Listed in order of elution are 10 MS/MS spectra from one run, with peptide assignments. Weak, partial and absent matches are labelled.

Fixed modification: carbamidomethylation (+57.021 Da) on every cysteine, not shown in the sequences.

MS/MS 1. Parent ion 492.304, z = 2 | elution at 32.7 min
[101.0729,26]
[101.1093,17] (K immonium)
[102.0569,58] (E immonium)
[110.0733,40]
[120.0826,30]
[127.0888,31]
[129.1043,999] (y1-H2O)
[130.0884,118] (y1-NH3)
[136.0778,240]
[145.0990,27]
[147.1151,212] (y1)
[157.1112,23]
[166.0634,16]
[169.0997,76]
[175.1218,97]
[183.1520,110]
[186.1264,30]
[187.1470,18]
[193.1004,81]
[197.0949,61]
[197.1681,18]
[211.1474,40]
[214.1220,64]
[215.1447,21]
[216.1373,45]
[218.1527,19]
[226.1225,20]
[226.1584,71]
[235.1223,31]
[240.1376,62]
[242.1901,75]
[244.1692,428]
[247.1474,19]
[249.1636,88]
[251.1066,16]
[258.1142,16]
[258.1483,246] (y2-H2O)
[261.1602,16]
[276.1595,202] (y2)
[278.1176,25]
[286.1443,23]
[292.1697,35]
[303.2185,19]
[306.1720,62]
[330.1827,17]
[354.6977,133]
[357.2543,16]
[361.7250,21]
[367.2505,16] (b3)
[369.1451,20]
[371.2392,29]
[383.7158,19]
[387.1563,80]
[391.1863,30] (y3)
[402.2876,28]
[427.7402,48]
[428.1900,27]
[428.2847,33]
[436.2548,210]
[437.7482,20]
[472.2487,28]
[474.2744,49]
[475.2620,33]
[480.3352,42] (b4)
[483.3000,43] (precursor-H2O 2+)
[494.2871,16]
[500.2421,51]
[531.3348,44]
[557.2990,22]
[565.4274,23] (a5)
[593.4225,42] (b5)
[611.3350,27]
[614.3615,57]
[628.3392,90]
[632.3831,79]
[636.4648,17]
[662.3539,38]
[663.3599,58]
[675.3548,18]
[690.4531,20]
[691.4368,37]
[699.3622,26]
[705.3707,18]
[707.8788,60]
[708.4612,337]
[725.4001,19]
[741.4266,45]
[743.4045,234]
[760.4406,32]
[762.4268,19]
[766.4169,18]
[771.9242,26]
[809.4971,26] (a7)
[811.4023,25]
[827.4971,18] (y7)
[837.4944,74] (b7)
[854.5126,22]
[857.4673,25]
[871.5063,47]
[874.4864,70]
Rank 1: RPILIDEK, probability 0.50 or RPIIIDEK, probability 0.50
The sequence fits with Ile and with Leu.
Another precursor seems to contribute: VNPIKPSNELNQTEVKR (4+), giving y1 175.1218, b2 214.1220, y2 303.2185, y3 402.2876, y4 531.3348, y5 632.3831, y6 760.4406, y7 874.4864

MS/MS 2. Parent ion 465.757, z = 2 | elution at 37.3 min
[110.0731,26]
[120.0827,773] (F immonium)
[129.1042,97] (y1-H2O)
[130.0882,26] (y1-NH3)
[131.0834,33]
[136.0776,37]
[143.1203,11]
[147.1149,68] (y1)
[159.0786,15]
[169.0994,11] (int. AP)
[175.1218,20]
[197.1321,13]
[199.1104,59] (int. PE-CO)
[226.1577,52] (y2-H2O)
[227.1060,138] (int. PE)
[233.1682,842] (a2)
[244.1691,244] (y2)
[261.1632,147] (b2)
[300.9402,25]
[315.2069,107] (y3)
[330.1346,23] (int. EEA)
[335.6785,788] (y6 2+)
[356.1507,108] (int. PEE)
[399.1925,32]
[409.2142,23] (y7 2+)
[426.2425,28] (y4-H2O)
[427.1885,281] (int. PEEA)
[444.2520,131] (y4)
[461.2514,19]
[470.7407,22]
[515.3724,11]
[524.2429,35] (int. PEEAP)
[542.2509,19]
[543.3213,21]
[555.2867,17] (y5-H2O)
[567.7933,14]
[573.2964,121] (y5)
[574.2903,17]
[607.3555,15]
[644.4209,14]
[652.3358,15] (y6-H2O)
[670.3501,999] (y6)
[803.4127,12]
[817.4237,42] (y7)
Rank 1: LFPEEAPK, probability 0.99
Molecular formula: C44H67N9O13

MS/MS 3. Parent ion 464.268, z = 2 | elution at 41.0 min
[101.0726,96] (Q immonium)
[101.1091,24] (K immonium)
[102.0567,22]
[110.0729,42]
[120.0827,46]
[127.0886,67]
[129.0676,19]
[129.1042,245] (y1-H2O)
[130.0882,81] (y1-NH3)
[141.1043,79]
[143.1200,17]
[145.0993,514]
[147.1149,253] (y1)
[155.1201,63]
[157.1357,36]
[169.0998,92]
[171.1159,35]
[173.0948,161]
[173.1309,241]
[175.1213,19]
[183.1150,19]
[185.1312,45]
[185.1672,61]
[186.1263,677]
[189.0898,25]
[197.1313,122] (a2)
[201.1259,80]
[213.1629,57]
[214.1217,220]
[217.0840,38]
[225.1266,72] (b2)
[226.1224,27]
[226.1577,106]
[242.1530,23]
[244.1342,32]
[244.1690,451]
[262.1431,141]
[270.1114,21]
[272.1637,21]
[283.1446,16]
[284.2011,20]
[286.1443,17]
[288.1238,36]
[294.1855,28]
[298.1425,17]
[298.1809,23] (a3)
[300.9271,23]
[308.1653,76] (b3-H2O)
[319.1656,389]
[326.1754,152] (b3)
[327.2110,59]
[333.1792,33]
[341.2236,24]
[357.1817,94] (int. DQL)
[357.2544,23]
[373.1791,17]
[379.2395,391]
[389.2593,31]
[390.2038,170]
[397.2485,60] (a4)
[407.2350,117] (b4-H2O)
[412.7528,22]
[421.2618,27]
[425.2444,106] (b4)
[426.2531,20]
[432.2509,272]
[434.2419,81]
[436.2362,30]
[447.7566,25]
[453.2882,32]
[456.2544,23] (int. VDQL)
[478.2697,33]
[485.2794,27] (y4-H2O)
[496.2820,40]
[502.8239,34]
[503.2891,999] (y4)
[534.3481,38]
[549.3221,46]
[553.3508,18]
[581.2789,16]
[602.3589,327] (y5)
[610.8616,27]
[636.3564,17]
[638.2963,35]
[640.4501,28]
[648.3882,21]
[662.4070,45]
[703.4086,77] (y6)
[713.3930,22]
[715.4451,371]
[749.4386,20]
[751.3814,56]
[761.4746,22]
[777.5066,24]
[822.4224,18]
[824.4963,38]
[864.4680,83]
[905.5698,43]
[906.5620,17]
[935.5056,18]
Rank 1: [-17.0265]-QLTVDQLK, probability 0.95
Molecular formula: C41H70N10O14
Another precursor seems to contribute: TADTVGAHGIIIPK (3+), giving b2 173.0948, y2 244.1690, b3 288.1238, y3 357.2544, y6 640.4501, y7 777.5066, y9 905.5698

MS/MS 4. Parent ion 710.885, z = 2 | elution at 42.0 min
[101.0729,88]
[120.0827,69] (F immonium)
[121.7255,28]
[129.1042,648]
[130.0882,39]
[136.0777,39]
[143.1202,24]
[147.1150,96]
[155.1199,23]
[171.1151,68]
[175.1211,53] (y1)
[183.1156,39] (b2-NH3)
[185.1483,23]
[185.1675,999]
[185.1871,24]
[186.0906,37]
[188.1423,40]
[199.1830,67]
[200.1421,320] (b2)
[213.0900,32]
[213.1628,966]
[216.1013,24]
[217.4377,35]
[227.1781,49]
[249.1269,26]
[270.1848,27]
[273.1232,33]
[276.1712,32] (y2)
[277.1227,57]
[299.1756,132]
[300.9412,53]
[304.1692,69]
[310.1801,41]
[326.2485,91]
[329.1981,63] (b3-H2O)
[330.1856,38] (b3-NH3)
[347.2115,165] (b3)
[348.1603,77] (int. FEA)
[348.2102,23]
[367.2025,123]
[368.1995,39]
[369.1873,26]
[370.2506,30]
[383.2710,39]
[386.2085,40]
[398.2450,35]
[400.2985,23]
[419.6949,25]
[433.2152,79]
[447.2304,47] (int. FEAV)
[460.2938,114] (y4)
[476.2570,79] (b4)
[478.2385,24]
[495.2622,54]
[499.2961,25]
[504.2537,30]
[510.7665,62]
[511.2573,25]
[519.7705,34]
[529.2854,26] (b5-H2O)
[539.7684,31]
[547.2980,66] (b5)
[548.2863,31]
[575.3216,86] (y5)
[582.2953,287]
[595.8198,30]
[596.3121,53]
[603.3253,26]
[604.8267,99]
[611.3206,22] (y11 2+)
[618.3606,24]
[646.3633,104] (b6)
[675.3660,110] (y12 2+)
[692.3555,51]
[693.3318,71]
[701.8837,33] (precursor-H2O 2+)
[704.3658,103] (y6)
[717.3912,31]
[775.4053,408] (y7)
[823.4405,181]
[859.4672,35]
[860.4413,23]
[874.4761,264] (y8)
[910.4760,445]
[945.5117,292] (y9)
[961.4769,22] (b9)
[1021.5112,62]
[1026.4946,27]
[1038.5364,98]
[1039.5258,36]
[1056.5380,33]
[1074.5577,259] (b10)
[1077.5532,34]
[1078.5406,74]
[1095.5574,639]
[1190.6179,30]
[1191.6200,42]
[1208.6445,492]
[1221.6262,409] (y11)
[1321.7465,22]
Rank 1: AKFEAVAEDIATR, probability 0.99
Molecular formula: C62H101N17O21
Another precursor seems to contribute: VILGQSLQSQGYK (2+), giving y1 147.1150, b2 213.1628, y2 310.1801, b3 326.2485, y3 367.2025, b4 383.2710, y4 495.2622, y5 582.2953, y7 823.4405, y8 910.4760, y9 1038.5364, y10 1095.5574, y11 1208.6445

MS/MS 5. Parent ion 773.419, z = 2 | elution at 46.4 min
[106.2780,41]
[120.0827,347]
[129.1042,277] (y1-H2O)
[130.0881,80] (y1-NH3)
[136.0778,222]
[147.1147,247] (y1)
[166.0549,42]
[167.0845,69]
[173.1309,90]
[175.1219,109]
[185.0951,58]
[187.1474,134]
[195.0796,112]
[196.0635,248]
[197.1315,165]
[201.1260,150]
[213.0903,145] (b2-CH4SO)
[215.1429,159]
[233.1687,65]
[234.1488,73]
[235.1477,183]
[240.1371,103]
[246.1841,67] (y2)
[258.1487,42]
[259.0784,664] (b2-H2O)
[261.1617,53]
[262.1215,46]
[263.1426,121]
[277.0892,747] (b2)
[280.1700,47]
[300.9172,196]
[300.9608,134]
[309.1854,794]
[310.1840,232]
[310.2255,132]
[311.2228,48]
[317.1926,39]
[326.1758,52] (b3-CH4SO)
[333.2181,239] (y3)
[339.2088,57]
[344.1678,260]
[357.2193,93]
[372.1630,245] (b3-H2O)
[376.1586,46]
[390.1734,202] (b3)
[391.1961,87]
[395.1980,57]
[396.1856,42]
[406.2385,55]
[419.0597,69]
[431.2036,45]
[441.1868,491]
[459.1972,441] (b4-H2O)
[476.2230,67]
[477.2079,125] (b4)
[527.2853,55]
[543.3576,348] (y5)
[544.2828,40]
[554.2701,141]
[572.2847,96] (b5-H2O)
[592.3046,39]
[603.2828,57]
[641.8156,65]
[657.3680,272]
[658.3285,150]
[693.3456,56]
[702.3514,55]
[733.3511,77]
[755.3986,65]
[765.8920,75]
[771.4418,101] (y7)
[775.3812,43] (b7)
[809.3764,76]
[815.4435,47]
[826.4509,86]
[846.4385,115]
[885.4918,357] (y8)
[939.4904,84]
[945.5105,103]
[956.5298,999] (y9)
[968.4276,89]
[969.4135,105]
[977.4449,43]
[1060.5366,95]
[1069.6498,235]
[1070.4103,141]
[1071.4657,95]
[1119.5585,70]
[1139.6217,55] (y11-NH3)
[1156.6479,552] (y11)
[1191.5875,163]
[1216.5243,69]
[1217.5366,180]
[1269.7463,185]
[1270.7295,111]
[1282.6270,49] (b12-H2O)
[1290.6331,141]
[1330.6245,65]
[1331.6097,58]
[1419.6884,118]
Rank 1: EM[+15.9949]ISIANNNPLSVK, probability 0.90
Molecular formula: C65H112N18O23S

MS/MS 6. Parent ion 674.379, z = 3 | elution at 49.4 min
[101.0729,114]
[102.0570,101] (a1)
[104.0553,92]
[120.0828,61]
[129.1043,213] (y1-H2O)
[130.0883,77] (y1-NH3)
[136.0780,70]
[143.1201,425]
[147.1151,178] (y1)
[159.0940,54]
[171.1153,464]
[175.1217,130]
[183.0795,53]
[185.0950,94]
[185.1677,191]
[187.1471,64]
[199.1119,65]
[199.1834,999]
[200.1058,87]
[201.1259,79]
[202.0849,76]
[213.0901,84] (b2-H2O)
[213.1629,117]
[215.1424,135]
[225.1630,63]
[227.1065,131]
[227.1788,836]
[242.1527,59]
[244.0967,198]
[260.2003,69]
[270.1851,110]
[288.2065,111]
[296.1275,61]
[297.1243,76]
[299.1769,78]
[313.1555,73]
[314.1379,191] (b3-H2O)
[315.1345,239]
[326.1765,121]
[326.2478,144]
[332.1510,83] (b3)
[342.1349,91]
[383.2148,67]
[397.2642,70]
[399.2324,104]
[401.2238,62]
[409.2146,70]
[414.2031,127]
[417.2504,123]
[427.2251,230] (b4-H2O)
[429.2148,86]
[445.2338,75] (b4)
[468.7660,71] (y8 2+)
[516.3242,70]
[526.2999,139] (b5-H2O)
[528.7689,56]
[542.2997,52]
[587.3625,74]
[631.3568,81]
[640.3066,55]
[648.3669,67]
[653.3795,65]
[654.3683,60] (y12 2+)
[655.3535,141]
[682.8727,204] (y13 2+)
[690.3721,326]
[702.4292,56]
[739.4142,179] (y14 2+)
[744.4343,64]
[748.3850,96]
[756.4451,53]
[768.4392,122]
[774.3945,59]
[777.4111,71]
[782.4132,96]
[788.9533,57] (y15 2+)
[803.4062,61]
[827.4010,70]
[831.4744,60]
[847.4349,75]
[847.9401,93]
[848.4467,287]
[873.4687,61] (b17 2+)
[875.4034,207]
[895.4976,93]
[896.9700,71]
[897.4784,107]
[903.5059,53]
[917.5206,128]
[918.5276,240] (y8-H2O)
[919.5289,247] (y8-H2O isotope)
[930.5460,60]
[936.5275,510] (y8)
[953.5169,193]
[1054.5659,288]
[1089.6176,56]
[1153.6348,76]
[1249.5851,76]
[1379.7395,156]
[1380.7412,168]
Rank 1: ETTLVIGASNVPHAEILEK, probability 0.90
Molecular formula: C89H149N23O30

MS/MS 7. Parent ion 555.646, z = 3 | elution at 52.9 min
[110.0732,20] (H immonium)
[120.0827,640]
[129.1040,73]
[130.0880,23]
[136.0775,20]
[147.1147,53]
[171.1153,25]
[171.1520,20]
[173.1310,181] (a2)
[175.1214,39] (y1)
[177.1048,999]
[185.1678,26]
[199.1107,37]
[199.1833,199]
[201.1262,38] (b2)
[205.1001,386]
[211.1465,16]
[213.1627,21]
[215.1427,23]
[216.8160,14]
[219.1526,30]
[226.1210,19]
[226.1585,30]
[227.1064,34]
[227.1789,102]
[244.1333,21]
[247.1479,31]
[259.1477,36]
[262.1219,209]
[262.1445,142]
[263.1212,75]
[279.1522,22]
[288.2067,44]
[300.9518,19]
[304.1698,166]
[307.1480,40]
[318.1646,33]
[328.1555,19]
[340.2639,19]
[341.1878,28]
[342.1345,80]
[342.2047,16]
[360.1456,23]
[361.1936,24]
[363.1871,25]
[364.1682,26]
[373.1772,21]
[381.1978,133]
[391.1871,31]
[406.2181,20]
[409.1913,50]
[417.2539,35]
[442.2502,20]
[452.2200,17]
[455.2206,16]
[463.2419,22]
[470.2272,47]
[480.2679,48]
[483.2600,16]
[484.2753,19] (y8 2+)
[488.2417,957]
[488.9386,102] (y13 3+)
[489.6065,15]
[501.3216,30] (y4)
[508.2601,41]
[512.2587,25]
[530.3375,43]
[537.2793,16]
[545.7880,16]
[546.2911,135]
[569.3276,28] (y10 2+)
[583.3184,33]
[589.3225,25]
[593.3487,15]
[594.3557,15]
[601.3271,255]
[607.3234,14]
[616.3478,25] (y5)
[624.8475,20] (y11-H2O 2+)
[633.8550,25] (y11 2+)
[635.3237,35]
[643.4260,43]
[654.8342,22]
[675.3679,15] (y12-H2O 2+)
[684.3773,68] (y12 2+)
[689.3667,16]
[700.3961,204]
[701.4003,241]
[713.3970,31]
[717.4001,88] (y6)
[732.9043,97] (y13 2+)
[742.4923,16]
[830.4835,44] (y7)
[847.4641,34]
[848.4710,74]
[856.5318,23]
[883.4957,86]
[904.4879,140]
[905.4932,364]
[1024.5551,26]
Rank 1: SLPTELGHITDVINR, probability 0.90
Molecular formula: C72H121N21O24
Another precursor seems to contribute: GFGFVIPEDK (2+), giving y1 147.1147, b2 205.1001, b3 262.1219, y2 262.1445, y3 391.1871, b4 409.1913, y4 488.2417, b5 508.2601, y5 601.3271, y6 700.3961, y7 847.4641, y8 904.4879

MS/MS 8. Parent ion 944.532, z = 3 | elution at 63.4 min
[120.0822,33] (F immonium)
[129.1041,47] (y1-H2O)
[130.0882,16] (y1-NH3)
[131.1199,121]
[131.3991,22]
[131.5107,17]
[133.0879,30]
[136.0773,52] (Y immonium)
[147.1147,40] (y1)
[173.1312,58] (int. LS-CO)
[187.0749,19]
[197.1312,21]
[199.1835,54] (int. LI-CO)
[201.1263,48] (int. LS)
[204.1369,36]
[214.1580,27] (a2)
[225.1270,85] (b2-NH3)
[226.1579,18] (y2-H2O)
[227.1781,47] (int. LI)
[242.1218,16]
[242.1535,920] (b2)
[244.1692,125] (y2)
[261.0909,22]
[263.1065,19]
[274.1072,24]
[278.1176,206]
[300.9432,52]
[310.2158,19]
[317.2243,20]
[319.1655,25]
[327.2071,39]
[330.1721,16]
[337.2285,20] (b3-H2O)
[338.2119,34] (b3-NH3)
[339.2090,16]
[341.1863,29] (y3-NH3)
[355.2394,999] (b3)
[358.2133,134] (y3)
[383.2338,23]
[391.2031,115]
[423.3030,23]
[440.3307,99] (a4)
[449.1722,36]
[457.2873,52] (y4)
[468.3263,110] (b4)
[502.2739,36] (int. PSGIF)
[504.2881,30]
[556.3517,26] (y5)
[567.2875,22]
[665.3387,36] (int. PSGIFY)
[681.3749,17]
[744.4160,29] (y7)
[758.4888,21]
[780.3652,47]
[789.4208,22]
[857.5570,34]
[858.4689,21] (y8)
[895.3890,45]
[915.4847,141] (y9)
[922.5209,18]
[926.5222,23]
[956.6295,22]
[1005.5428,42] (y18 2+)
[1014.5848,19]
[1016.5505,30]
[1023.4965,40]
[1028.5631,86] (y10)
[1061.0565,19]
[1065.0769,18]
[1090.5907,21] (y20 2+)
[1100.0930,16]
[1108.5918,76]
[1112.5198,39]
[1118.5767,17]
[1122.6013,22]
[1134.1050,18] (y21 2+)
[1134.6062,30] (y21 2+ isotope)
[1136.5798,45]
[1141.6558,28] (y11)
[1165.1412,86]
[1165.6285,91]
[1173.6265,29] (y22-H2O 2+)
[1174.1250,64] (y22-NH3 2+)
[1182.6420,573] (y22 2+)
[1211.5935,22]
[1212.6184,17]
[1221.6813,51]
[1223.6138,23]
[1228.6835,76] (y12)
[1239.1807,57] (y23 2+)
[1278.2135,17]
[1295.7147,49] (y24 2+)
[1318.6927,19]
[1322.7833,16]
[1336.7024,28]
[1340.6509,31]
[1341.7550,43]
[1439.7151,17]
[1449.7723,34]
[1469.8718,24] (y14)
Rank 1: LQLIPSGIFYDDKLSIIGNGMVVNPK, probability 0.99
Molecular formula: C130H211N31O37S

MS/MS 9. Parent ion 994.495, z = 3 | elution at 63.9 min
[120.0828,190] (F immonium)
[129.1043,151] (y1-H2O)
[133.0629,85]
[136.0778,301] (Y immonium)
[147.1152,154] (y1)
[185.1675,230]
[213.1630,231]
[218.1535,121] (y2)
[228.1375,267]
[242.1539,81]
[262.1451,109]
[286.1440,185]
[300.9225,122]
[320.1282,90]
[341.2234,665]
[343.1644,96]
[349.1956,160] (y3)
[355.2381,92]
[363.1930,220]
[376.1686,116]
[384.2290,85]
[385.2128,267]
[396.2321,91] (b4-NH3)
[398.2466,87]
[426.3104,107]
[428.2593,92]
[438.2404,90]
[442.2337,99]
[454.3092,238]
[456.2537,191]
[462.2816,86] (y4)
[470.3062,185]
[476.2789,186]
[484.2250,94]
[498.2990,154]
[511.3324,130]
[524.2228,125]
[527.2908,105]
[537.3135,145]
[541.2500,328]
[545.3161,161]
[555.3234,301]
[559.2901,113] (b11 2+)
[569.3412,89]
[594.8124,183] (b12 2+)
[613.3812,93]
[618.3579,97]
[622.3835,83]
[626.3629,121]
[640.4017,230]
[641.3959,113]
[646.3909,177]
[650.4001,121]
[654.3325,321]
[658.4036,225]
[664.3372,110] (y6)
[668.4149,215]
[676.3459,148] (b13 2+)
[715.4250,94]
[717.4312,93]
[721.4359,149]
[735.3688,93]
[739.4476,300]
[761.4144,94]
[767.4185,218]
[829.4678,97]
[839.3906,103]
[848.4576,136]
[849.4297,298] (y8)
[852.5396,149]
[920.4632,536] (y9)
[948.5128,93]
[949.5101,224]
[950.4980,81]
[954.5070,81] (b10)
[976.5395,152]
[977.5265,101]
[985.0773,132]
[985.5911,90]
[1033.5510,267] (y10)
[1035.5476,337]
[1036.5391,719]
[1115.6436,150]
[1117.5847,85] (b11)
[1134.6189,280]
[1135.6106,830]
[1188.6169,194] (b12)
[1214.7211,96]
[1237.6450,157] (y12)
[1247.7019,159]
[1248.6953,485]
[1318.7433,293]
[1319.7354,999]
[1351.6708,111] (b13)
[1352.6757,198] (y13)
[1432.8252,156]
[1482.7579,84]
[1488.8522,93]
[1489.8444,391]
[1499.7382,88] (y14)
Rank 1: KAVNPATGSQYAYMFDGFIANASDIMAK, probability 0.99
Molecular formula: C133H201N33O41S2

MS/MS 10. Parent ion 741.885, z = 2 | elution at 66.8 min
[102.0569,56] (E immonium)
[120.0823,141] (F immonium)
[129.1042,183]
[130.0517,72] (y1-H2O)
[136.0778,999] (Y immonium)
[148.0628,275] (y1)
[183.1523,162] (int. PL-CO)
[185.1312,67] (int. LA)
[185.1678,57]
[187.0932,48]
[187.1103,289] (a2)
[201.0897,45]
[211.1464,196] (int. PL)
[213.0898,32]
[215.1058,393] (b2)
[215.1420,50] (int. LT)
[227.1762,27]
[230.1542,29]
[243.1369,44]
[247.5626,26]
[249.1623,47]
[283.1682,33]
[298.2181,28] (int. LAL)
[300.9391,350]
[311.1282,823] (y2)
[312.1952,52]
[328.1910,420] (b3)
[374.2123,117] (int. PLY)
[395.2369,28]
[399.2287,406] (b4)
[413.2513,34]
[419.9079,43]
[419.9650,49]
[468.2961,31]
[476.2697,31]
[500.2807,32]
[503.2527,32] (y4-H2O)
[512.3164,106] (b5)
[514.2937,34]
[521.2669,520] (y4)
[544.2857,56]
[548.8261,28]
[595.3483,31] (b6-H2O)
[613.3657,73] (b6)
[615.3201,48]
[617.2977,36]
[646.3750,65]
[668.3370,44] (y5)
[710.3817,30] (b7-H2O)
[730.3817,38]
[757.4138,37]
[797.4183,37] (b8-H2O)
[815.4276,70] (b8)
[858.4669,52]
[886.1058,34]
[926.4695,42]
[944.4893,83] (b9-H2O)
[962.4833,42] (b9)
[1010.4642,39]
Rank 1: DVLALTDSFPLYE, probability 0.99
Molecular formula: C69H103N13O23

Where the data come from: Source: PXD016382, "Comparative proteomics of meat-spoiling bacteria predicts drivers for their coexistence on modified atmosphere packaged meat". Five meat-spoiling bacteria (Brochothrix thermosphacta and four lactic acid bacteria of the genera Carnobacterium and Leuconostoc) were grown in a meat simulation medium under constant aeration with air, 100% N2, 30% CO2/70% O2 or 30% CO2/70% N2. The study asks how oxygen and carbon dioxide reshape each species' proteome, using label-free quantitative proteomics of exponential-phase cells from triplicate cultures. The sample: material: bacterial cells; medium: meat simulation medium; time: exponential growth phase. The protease here was trypsin. Acquisition: HCD on Q Exactive HF-X.